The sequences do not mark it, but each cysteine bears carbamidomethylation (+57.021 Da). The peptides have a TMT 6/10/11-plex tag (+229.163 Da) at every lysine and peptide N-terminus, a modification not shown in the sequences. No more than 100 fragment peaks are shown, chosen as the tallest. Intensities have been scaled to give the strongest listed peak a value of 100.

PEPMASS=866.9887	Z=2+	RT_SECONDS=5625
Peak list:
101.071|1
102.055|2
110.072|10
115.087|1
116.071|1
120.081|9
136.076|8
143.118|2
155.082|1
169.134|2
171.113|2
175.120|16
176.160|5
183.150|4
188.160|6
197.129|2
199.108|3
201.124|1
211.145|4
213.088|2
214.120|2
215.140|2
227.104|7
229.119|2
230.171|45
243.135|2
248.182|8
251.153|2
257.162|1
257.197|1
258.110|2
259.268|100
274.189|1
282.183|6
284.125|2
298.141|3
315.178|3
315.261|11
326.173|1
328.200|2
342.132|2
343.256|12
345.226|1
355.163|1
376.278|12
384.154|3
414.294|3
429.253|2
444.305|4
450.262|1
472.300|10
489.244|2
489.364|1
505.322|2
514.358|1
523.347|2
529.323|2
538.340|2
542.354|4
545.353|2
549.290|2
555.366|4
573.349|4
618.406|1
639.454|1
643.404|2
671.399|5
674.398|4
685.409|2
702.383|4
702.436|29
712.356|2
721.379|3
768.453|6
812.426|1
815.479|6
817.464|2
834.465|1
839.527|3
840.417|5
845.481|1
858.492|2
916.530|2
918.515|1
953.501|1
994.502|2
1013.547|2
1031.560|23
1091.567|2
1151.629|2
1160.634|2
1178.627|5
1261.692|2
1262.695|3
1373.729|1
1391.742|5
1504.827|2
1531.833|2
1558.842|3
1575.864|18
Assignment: LETEITDFPLAVR, 0.99
Modified residues: only the fixed ones
Theoretical neutral mass: 1731.9610 Da
Precursor error: +1.1 ppm
Intensity explained: 42%
Cleavages seen: 11 of 12
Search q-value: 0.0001
Protein: Pullulanase (amyX, C0SPA0)
Labelled peaks: 175.12 is y1, 274.19 is y2, 345.23 is y3, 555.37 is y5, 702.44 is y6, 817.46 is y7, 918.52 is y8, 1160.63 is y10, 1261.69 is y11, 343.26 is b1, 472.30 is b2, 573.35 is b3, 702.38 is b4, 815.48 is b5, 916.53 is b6, 1031.56 is b7, 1178.63 is b8, 257.16 is y2-NH3, 328.20 is y3-NH3, 538.34 is y5-NH3, 685.41 is y6-NH3, 1013.55 is b7-H2O, 315.26 is a1, 444.31 is a2, 545.35 is a3, 674.40 is a4, 858.49 is p-NH3²⁺, 282.18 is internal-PLA, 429.25 is internal-FPLA, 102.06 is imm(E), 120.08 is imm(F), 230.17 is whole tag, 1262.70 is y11 M+1

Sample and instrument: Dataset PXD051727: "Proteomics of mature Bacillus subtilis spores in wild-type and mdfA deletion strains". The sample was taken from Bacillus subtilis PY79. Experimental condition: strain: PY79; material: mature spores; extract: high pH reversed-phase peptide fraction; fraction: 3. Protease for the digest: trypsin. The mass spectrometer used for acquisition was Orbitrap Fusion.